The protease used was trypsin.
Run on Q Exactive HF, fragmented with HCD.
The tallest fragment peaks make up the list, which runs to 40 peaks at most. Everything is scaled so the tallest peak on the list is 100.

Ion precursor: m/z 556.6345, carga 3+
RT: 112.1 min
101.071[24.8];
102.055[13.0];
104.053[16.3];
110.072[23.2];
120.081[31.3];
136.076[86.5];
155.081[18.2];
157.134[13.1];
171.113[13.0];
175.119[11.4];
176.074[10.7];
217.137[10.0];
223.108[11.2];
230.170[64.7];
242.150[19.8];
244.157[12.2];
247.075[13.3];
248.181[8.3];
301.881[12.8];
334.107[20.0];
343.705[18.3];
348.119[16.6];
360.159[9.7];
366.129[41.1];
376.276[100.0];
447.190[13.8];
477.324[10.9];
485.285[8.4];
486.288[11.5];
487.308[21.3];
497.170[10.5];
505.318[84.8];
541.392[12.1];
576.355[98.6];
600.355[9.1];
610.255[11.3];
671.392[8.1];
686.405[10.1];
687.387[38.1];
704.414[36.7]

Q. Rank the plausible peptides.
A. YSDMIVAAIQAEK(+229.16)
P(correct): 99%

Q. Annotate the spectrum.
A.
y1+: 376.276
y2+: 505.318
y3+: 576.355
y4+: 704.414
b3+: 366.129
b4+: 497.170
b5+: 610.255
y2-H2O+: 487.308
y2-H2O++: 244.157
y4-H2O+: 686.405
y4-NH3+: 687.387
y4-H2O++: 343.705
b3-H2O+: 348.119
a2+: 223.108
int. VA: 171.113
int. IQ: 242.150
int. DM: 247.075
int. SDM: 334.107
int. DMI: 360.159
int. SDMI: 447.190
immonium Q: 101.071
immonium E: 102.055
immonium M: 104.053
immonium Y: 136.076
intact tag: 230.170